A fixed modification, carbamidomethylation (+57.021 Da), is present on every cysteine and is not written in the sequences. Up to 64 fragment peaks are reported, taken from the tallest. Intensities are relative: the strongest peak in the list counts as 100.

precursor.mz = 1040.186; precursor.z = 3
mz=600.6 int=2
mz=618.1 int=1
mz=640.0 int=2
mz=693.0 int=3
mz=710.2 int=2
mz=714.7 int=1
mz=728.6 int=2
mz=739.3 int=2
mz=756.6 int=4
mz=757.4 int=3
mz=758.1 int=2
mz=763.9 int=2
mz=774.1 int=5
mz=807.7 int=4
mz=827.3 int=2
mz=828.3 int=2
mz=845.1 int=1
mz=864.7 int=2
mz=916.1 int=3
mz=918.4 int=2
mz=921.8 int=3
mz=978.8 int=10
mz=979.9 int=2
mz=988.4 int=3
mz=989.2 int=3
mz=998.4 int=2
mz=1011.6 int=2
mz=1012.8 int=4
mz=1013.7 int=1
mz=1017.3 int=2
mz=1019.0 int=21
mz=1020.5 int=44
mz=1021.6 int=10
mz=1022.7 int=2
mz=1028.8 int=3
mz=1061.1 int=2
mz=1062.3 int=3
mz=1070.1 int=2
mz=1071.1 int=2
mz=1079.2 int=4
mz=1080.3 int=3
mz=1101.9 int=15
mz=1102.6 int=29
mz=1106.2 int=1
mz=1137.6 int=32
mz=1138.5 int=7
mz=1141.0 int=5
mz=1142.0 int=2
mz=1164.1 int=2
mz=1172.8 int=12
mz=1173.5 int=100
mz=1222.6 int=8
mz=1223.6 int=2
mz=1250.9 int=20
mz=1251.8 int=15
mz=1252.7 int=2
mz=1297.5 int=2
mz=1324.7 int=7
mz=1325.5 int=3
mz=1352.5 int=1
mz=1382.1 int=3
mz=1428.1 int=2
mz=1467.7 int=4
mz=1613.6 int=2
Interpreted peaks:
807.7	y15^2+
1020.5	y19^2+
1101.9	y20^2+
1137.6	y21^2+
1173.5	y22^2+
1222.6	y23^2+
1250.9	y24^2+
1324.7	y25^2+
1467.7	y28^2+
978.8	y28^3+
828.3	b9-17
Top hit: ALGDNM[Oxidation]GVAAYPTIDFGSGEVQM[Oxidation]KAFLGVK - 90%
PTMs: oxidation on M6 and oxidation on M23
Calculated monoisotopic mass: 3117.5151 Da
Share of listed intensity explained: 55%
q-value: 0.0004
From protein: Carbohydrate ABC transporter substrate-binding protein (CUT1 family) (C8U37_104100, A0A2T5INT0)
Location: 273-302
Residues the ladder does not order: A1-L2, G3-N5, P12-D15, F16-K30

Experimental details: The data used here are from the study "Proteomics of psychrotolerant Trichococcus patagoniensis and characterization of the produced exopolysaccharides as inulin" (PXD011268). Species of origin: Trichococcus patagoniensis. Proteins were subjected to digestion with trypsin. Instrument and fragmentation method: LTQ Orbitrap, CID. MS2 resolution: low (0.5 m/z tolerance).